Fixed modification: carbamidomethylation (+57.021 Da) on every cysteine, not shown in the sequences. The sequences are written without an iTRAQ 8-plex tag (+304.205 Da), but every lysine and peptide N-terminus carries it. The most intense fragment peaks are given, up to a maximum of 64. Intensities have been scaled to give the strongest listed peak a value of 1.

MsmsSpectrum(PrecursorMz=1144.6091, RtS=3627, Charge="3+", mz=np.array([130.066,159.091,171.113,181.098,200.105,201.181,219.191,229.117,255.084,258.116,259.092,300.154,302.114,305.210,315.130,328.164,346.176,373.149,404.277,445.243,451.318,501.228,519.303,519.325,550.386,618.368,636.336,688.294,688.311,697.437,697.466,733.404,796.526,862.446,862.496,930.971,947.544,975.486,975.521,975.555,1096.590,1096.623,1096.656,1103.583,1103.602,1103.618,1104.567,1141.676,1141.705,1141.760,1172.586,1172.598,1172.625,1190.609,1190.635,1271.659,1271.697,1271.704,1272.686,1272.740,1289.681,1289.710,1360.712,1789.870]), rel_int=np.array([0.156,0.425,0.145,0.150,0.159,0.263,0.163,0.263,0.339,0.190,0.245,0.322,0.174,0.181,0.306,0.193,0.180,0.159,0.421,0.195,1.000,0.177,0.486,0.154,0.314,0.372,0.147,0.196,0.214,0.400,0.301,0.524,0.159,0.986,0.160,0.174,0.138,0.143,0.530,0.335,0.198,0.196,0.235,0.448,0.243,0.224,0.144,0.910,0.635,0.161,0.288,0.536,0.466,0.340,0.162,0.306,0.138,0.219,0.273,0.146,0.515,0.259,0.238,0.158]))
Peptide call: VDVDELQSVAQDWAVEAMPTFVFVK (near certain, 99%)
PTMs: only the fixed ones; Chemical formula: C143[13C]14H243N35[15N]2O46S; Mass error: +3.2 ppm; Share of listed intensity explained: 58%; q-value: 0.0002; Observed mass: 3430.805 Da; Residues whose order the peaks leave open: Q11-W13, A14-A17, P19-F21
Interpreted peaks: {"451.318": "y1", "550.386": "y2", "697.466": "y3", "796.526": "y4", "1141.705": "y7", "1272.740": "y8", "404.277": "b1", "519.303": "b2", "618.368": "b3", "733.404": "b4", "862.446": "b5", "975.521": "b6", "1103.583": "b7", "1190.609": "b8", "1289.681": "b9", "1360.712": "b10", "1789.870": "b13", "1172.598": "b8-H2O", "1271.697": "b9-H2O", "1272.686": "b9-NH3", "171.113": "int VA", "229.117": "int VE", "300.154": "int AVE", "302.114": "int DW", "315.130": "int AQD", "328.164": "int PTF-H2O", "346.176": "int PTF", "373.149": "int DWA", "445.243": "int PTFV", "159.091": "imm(W)", "305.210": "cleaved tag"}

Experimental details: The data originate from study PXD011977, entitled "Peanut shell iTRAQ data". The sample comes from Arachis hypogaea. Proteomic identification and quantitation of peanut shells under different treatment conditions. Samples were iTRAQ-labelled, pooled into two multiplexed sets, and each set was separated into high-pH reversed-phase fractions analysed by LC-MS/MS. iTRAQ-labelled peptides pooled, fractionated by high-pH (pH 9.8) reversed-phase HPLC on a Prominence system, fractions analysed on a TripleTOF 5600. Recorded for this sample: run type: fraction series; material: shell; extract: high-pH reversed-phase peptide fraction; itraq channels: mixed treatment conditions. enzyme=trypsin. Instrument: TripleTOF 5600.